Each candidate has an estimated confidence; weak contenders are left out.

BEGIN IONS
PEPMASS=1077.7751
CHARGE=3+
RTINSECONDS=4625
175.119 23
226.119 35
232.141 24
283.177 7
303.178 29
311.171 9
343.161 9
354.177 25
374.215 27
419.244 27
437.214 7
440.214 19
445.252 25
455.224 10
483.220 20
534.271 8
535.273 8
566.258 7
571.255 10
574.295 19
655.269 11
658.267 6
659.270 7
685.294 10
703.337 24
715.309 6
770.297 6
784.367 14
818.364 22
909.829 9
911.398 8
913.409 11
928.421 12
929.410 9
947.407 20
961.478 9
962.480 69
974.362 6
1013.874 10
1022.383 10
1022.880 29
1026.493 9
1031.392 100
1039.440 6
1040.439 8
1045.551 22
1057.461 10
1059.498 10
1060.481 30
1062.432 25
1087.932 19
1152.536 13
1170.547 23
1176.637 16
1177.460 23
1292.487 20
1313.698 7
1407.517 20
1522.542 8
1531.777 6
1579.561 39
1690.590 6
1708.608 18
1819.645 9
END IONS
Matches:
1) GSPGGVEMNVELPQQEGDDDDDEDEEAAAGR | very high, 99%
Monoisotopic mass: 3230.3066 Da
Error: -1.0 ppm
Backbone bonds with an ion: 21 of 30
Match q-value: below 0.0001
From protein: BLOC-1-related complex subunit 6 (Borcs6, Q9D6W8)
Protein positions: 129-159
Peak identities:
y1 175.119
int PQ 226.119
y2 232.141
y3 303.178
int PGGV 311.171
int NVE 343.161
int PQQ 354.177
y4 374.215
b6-H2O 437.214
int PGGVE 440.214
y5 445.252
b6 455.224
int PQQE 483.220
b7-H2O 566.258
int PGGVEM 571.255
y6 574.295
int PQQEGD 655.269
y7 703.337
b8 715.309
y8 818.364
y17-H2O++ 909.829
b10-NH3 911.398
b10 928.421
y9 947.407
y19-H2O++ 1022.383
y19-NH3++ 1022.880
y19++ 1031.392
b11-NH3 1040.439
b11 1057.461
y10 1062.432
y20++ 1087.932
b12-H2O 1152.536
b12 1170.547
y11 1177.460
y12 1292.487
y13 1407.517
y14 1522.542
y15 1579.561
y16-H2O 1690.590
y16 1708.608
y17-NH3 1819.645

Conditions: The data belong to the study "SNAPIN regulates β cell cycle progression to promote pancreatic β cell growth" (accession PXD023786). Taxon: Mus musculus. Sample conditions: strain: Min6; material: pancreatic beta cell line cells; treatment: anti-Flag pull-down; extract: Flag immunoprecipitation eluate. The digest was prepared with trypsin. The spectra come from Orbitrap Fusion Lumos, and fragmentation was by HCD.